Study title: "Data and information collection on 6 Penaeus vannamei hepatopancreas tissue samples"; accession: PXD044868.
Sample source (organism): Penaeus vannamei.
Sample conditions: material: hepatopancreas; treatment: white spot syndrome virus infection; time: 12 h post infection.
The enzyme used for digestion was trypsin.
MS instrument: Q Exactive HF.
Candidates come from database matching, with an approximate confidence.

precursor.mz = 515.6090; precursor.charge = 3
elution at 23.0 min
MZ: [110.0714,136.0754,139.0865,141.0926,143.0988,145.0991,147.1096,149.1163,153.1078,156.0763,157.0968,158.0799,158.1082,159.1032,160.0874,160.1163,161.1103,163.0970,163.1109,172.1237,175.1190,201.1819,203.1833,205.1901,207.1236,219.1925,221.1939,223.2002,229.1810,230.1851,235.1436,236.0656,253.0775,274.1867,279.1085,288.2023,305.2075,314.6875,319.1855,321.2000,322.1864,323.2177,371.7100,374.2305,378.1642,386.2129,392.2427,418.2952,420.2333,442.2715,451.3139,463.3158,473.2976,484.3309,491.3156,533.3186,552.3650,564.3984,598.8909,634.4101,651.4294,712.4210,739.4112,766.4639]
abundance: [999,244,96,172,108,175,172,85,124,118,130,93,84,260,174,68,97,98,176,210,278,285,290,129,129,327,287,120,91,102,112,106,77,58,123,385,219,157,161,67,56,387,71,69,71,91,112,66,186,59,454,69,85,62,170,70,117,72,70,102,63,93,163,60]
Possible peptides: {"(+304.21)-SVHNPGM(+15.99)VDIR": "very high"}
Modifications: an iTRAQ 8-plex tag on the N-terminus and oxidation on M7 | Formula: C58[13C]7H109N20[15N]O20S | Precursor mass error: -2.1 ppm | Backbone bonds with an ion: 7 of 10 | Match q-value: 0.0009 | Observed mass: 1543.805 Da | Order not shown by the fragments: G6-D9
Peaks accounted for: 110.0714 = imm(H), 288.2023 = y2, 175.1190 = y1, 420.2333 = b5(2+), 491.3156 = b2, 739.4112 = y7-CH4SO, 314.6875 = b3(2+), 392.2427 = b1, 473.2976 = b2-H2O, 371.7100 = b4(2+), 463.3158 = a2